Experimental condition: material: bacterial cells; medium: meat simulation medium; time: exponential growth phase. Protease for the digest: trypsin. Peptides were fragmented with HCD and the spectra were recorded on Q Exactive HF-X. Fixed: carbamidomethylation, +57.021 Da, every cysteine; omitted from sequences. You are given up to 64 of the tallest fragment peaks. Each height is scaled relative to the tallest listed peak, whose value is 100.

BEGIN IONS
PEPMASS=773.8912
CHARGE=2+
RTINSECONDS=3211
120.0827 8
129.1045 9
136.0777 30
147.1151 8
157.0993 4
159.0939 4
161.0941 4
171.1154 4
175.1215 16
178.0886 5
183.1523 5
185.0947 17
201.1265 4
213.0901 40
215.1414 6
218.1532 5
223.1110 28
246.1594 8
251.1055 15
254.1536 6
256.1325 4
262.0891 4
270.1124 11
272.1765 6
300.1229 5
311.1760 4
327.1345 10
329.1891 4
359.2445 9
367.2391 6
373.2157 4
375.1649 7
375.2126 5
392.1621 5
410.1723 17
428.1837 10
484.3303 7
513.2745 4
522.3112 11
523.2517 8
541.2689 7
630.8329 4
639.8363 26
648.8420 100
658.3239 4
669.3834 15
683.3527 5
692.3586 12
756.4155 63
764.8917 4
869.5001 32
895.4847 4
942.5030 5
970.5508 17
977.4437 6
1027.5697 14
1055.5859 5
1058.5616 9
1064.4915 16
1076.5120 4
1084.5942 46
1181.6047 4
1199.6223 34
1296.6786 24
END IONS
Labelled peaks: {"y1 +R": 175.1215, "y2 +A": 246.1594, "y3 +L": 359.2445, "y4 +Y": 522.3112, "y5 +F": 669.3834, "y6 +S": 756.4155, "y7 +I": 869.5001, "y8 +T": 970.5508, "y9 +G": 1027.5697, "y10 +G": 1084.5942, "y11 +D": 1199.6223, "y12 +P": 1296.6786, "y12²⁺": 648.8420, "y13²⁺ +S": 692.3586, "b2 +YS": 251.1055, "y11-H2O": 1181.6047, "y12-H2O²⁺": 639.8363, "y13-H2O²⁺": 683.3527, "a2": 223.1110, "precursor-H2O²⁺": 764.8917, "int SP-CO": 157.0993, "int SP": 185.0947, "int IS": 201.1265, "int PD": 213.0901, "int TI": 215.1414, "int PDG": 270.1124, "int SPD": 300.1229, "int PDGG": 327.1345, "int GGTI": 329.1891, "int PDGGT": 428.1837, "int PDGGTI": 541.2689, "immonium F": 120.0827, "immonium Y": 136.0777}
Leading candidate: YSPDGGTISFYLAR
How sure: 0.99
Elemental formula: C71H103N17O22
Matched intensity: 77%
Bonds covered: 13 of 13
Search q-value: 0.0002
From protein: histidine kinase (walK, A0A1D2K437)
Position in protein: 516-529
Order not fixed by the main ion series: none